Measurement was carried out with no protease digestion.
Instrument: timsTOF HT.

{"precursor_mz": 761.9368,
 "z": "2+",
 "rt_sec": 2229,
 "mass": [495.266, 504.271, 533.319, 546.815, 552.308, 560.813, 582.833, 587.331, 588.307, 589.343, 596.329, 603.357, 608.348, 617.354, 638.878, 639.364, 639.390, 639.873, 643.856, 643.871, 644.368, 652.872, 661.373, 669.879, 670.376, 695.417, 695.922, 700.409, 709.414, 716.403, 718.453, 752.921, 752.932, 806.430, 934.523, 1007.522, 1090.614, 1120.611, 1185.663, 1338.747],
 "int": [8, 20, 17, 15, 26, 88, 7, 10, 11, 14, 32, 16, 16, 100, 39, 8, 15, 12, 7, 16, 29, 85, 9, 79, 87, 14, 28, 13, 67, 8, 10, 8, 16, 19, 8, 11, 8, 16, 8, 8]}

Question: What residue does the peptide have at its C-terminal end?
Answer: That is serine (S).

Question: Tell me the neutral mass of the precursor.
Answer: 1521.859 Da, obtained as 2 × (m/z − 1.00728).

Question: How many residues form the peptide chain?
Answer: 14 residues long.

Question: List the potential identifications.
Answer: ALPGHLKPFETLLS
Assignment confidence: secure

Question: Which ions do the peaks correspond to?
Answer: y7 = 806.430, y8 = 934.523, y12 = 1338.747, y12++ = 669.879, b6 = 589.343, b10 = 1090.614, b11++ = 596.329, b12++ = 652.872, b13++ = 709.414, y12-NH3++ = 661.373, b7-NH3 = 700.409, b11-H2O++ = 587.331, b12-H2O++ = 643.871, b12-NH3++ = 644.368, parent-H2O++ = 752.932, internal PGHLK = 533.319, internal PFETL = 588.307, y12++ iso1 = 670.376

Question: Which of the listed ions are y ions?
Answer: y7, y8 and y12.

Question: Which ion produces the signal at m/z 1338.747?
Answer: You are looking at y12 at m/z 1338.747, which corresponds to the last 12 residues (PGHLKPFETLLS), charge 1+.

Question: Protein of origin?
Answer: Glutathione S-transferase P 2 (Gstp2, P46425), residues 122 to 135 (not unique: other genes encoding it, 1).